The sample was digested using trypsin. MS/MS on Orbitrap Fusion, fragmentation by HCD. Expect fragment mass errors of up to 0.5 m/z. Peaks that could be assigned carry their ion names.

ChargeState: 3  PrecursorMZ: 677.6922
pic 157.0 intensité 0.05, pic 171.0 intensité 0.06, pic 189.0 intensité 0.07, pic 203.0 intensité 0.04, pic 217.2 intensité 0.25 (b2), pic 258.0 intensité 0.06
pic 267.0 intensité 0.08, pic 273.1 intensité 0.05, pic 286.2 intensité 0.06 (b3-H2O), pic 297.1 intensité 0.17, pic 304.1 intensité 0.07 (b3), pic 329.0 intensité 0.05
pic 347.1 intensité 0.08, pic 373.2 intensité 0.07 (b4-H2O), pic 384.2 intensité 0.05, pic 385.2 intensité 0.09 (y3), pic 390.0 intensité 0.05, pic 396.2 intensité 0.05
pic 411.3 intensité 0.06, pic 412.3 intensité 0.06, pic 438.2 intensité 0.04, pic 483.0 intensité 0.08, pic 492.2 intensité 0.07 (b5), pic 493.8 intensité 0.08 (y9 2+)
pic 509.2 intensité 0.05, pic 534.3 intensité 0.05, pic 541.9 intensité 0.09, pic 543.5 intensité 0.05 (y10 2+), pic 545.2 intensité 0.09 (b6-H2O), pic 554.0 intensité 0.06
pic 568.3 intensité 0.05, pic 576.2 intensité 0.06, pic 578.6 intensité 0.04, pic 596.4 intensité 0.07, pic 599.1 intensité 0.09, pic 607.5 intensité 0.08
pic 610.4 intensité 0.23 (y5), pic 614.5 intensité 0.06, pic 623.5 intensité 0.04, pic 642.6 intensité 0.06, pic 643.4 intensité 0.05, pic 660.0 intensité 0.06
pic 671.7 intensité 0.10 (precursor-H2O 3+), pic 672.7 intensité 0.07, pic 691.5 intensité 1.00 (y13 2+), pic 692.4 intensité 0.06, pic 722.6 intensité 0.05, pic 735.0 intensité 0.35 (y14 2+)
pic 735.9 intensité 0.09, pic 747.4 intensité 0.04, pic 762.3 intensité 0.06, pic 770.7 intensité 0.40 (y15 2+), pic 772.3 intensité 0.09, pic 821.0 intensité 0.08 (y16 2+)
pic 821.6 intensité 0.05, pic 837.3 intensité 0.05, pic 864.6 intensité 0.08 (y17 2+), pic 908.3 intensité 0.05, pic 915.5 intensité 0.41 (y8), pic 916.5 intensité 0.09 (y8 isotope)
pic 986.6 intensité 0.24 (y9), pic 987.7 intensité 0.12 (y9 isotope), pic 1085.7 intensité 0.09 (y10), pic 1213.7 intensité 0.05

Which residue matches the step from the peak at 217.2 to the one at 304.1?
Here the gap is 86.9, a match for serine (S) with its residue mass of 87.0.

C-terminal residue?
The residue is arginine (R).

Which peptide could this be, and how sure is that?
TDSSTASPAQVAPAHPKPLR - secure, 99%

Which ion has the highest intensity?
Peak m/z 691.5 -> y13 2+: the last 13 residues (PAQVAPAHPKPLR), charge 2+.